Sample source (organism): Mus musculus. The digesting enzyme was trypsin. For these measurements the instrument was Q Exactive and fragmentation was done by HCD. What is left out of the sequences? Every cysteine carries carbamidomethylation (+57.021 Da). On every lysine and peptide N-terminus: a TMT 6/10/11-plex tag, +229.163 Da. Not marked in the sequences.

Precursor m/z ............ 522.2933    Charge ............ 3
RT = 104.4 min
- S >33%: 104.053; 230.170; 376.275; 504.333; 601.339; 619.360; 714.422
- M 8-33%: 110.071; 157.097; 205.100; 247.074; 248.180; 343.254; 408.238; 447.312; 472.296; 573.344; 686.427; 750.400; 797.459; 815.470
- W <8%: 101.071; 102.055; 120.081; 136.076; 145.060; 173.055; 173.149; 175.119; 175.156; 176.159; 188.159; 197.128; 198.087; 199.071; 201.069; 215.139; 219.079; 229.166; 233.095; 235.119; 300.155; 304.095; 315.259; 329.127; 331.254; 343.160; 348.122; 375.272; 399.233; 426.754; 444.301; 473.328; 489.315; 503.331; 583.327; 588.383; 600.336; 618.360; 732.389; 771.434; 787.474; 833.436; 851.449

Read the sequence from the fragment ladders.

Precursor m/z 522.2933, charge 3+, neutral mass 1563.858 Da.

The y ions, taken from the C-terminus, build up from water plus a proton (19.018):
y1 376.275: +357.257 = K(+229.16)
y2 447.312: +71.037 = A
y3 504.333: +57.021 = G
y4 619.360: +115.027 = D
y5 750.400: +131.040 = M
y6 851.449: +101.049 = T
Subtract the last y ion from the whole peptide (MH+): 713.42 = a gap, left open

b series, read from the N-terminus, beginning at a proton (1.007):
b1 343.254: +342.247 = L/I with the terminal +229.16
b2 472.296: +129.042 = E
b3 601.339: +129.043 = E
b4 714.422: +113.083 = L/I
b5 815.470: +101.048 = T

The matched sequence, LEEITMDGAK, has a theoretical mass of 1563.858 Da. Telling L from I takes more than these masses.

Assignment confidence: firm
Peaks accounted for: 376.275 -> y1 | 447.312 -> y2 | 504.333 -> y3 | 619.360 -> y4 | 750.400 -> y5 | 851.449 -> y6 | 343.254 -> b1 | 472.296 -> b2 | 601.339 -> b3 | 714.422 -> b4 | 815.470 -> b5 | 732.389 -> y5-H2O | 833.436 -> y6-H2O | 583.327 -> b3-H2O | 797.459 -> b5-H2O | 315.259 -> a1 | 444.301 -> a2 | 573.344 -> a3 | 686.427 -> a4 | 787.474 -> a5 | 145.060 -> int DG-CO | 173.055 -> int DG | 197.128 -> int IT-H2O | 205.100 -> int TM-CO | 215.139 -> int IT | 219.079 -> int MD-CO | 233.095 -> int TM | 247.074 -> int MD | 304.095 -> int MDG | 348.122 -> int TMD | 102.055 -> imm. E | 104.053 -> imm. M | 230.170 -> cleaved tag